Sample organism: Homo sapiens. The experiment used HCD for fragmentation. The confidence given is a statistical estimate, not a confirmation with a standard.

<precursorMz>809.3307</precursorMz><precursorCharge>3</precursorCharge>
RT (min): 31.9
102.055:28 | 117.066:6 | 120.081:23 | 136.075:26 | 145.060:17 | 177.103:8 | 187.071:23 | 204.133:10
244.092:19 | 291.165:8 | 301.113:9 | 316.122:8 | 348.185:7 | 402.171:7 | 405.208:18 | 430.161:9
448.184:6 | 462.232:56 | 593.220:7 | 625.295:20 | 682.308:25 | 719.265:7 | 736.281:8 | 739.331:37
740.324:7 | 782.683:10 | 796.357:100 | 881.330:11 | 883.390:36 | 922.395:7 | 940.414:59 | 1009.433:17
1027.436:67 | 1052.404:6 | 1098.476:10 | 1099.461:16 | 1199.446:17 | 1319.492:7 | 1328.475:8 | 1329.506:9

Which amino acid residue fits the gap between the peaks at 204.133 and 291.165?
The residue mass of serine (S) is 87.032, which matches the gap of 87.032.

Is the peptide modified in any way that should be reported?
No reportable modification.

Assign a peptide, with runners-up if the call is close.
GFGGESGGSYGGGEEASGSGGGYGGGSGK
Match confidence: near certain

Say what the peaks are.
796.36 y10+ | 1027.44 y13+ | 940.41 y12+ | 462.23 y6+ | 739.33 y9+ | 883.39 y11+ | 102.06 Imm-E | 136.08 Imm-Y | 682.31 y8+ | 187.07 internal GE | 120.08 Imm-F | 625.30 y7+ | 244.09 internal GGE | 405.21 y5+ | 145.06 internal SG | 1199.45 b14+ | 1009.43 y13-H2O+ | 881.33 b10-H2O+ | 1098.48 y14+ | 204.13 y2+ | 301.11 internal GGGE | 736.28 b9+ | 177.10 a2+ | 291.17 y3+ | 348.19 y4+ | 922.40 y12-H2O+ | 448.18 b5+ | 1052.40 b13-H2O+ | 117.07 internal SG-CO

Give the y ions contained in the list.
y2, y3, y4, y5, y6, y7, y8, y9, y10, y11, y12, y13 and y14.

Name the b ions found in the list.
b5, b9 and b14.